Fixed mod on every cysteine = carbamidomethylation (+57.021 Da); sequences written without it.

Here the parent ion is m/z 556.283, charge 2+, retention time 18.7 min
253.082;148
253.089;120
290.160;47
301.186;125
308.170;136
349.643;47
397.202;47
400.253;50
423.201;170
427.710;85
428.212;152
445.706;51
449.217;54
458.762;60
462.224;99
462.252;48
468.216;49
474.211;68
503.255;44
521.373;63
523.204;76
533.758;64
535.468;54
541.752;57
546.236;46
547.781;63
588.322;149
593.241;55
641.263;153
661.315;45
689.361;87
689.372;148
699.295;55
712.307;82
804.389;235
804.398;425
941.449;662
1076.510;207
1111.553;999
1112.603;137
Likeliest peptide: GIHDTGMVGPK, probability 99%
Modified residues: none | Formula: C47H78N14O15S | Protein: Family 67 glycosyl hydrolase protein (CCNA_00578, A0A0H3C783) | Location: 338-348 | Organism: Caulobacter vibrioides | Stretches of unproven order: G1-I2, G6-M7, G9-K11
Explained peaks: b_3-H2O (290.160); y_3 (301.186); b_3 (308.170); y_4 (400.253); b_4 (423.201); y_9-H2O++ (462.224); y_6 (588.322); y_7 (689.361); b_7 (712.307); y_8 (804.389); y_9 (941.449); parent (1111.553)

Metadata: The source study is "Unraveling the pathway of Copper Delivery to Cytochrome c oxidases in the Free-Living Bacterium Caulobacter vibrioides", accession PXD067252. The sample was obtained from Caulobacter vibrioides NA1000. Sample conditions: strain: NA1000; material: whole cells. The peptides come from proteins digested with trypsin. The mass spectrometer was timsTOF Pro.